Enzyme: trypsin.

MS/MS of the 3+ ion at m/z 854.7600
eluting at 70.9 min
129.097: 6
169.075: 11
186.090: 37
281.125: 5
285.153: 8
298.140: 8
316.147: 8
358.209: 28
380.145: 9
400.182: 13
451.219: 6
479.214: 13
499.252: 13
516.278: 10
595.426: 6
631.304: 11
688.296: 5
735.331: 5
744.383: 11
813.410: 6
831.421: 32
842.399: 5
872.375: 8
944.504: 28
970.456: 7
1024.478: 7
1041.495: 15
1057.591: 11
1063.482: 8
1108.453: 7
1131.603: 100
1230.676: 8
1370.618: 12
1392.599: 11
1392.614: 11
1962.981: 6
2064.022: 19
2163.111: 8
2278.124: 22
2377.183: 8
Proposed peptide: ANVDVTNQQAVDDLLLSLDGTPNK and a sodium ion in place of a proton (+21.982 Da), position not fixed by the fragments
Estimated confidence: good, 90%
Other candidates: none close
Precursor neutral mass: 2561.258 Da
Fragment annotation: b2 186.090 | y8 831.421 | y3 358.209 | y9 944.504 | y21 2278.124 | y19 2064.022 | b10 1041.495 | b5 499.252 | b4 400.182 | int(D[Cation:Na]DLL) 479.214 | b13 1392.599 | y6 631.304 | y7 744.383 | y10 1057.591 | y5 516.278 | y20 2163.111 | b3 285.153 | y22 2377.183 | b9 970.456 | b10-NH3 1024.478 | y18 1962.981 | y8-H2O 813.410 | b8 842.399